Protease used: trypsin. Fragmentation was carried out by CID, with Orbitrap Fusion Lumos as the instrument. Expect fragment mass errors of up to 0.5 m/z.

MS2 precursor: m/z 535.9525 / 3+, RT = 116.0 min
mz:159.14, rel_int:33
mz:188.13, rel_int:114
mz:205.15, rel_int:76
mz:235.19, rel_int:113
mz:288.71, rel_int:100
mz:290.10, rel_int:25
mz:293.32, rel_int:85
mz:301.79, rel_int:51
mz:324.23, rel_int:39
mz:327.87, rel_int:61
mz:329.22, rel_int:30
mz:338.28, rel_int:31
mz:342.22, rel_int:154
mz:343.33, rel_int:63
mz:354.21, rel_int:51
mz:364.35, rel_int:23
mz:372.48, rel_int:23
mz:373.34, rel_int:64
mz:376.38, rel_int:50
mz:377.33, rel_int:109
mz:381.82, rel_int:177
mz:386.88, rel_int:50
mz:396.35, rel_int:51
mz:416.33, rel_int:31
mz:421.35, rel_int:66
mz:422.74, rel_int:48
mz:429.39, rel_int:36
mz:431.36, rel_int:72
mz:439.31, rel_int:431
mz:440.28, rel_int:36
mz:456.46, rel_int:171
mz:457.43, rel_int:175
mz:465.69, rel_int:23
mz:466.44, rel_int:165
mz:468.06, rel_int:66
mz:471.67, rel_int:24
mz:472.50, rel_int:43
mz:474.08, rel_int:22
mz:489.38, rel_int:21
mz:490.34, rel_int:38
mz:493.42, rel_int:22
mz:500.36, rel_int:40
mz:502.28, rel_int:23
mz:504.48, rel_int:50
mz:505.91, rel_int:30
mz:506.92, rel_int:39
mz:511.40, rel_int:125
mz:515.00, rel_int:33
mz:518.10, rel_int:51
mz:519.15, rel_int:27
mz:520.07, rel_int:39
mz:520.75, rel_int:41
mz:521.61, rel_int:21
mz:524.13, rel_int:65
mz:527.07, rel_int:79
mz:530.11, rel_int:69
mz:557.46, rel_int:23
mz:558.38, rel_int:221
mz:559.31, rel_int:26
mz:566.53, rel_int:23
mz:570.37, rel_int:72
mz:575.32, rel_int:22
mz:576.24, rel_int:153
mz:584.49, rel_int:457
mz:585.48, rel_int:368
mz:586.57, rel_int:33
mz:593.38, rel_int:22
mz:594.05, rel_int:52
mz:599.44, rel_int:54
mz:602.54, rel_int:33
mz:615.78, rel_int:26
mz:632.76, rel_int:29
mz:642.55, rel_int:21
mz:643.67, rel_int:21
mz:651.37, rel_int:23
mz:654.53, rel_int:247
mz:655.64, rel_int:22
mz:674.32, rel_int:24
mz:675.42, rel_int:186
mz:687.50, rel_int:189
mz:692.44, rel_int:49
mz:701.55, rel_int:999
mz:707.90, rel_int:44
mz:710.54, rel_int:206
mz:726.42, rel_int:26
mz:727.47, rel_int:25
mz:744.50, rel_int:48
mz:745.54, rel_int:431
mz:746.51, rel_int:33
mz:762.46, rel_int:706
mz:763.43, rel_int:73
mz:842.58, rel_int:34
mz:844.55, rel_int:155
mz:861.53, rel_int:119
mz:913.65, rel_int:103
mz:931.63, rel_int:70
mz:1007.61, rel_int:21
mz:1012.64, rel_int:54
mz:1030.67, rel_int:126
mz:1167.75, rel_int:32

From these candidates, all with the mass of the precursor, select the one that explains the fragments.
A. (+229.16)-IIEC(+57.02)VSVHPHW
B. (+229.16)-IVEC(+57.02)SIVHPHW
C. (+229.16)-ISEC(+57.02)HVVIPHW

Choice A, (+229.16)-IIEC(+57.02)VSVHPHW. Matching b and y ions: 24 for A, 15 for B and 11 for C.

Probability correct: 99%
Interpreted peaks: 205.15 y1; 342.22 y2; 439.31 y3; 288.71 y4++; 675.42 y5; 338.28 y5++; 762.46 y6; 381.82 y6++; 861.53 y7; 431.36 y7++; 511.40 y8++; 456.46 b2; 293.32 b3++; 745.54 b4; 844.55 b5; 931.63 b6; 466.44 b6++; 1030.67 b7; 1167.75 b8; 584.49 b8++; 701.55 b10++; 188.13 y1-NH3; 324.23 y2-H2O; 558.38 y4-H2O; 913.65 b6-H2O; 457.43 b6-H2O++; 1012.64 b7-H2O; 557.46 a3; 576.24 y4 or y9++; 159.14 imm(W); 440.28 y3 isotope; 559.31 y4-H2O isotope; 746.51 b4 isotope; 763.43 y6 isotope